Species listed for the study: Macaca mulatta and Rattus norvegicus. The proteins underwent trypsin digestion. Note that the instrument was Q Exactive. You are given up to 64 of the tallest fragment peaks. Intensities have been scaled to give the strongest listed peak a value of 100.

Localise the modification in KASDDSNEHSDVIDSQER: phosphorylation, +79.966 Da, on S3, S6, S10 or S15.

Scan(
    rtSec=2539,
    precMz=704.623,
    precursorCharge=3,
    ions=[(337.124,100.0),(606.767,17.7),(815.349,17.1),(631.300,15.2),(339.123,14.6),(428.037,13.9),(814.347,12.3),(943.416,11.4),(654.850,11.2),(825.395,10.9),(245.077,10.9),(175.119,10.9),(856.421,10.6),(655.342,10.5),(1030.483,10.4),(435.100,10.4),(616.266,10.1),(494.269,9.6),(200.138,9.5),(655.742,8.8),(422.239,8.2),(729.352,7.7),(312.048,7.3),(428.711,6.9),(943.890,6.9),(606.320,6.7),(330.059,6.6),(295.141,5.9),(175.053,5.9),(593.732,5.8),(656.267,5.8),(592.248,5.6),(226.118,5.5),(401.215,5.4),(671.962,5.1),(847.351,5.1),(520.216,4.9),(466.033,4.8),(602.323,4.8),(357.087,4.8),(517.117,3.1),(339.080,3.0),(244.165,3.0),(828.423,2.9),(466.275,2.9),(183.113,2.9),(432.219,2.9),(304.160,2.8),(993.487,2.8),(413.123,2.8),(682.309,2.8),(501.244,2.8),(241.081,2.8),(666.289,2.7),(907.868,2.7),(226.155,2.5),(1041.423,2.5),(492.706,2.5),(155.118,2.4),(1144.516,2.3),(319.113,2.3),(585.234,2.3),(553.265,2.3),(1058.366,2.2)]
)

The signal assigned to b11++ at 593.732 and y8 at 1041.423 is compatible with S15 and not with S10. What is seen for b11++ at 593.732, b8 at 847.351 and y8 at 1041.423 fits S15 and does not fit S6. With the modification on S15 there is a fit to b11++ at 593.732, b8 at 847.351 and y8 at 1041.423; with it on S3 there is not. Site assignment: S15 (KASDDSNEHSDVIDS(+79.97)QER).

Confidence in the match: high
Ion assignments: 175.119: y1 | 183.113: b2-NH3 | 200.138: b2 | 304.160: y2 | 432.219: y3 | 492.706: b9++ | 501.244: y4-H3PO4 | 593.732: b11++ | 616.266: y5-H3PO4 | 671.962: prec-H3PO4+++ | 729.352: y6-H3PO4 | 828.423: y7-H3PO4 | 847.351: b8 | 907.868: y16-H3PO4++ | 1030.483: y9-H3PO4 | 1041.423: y8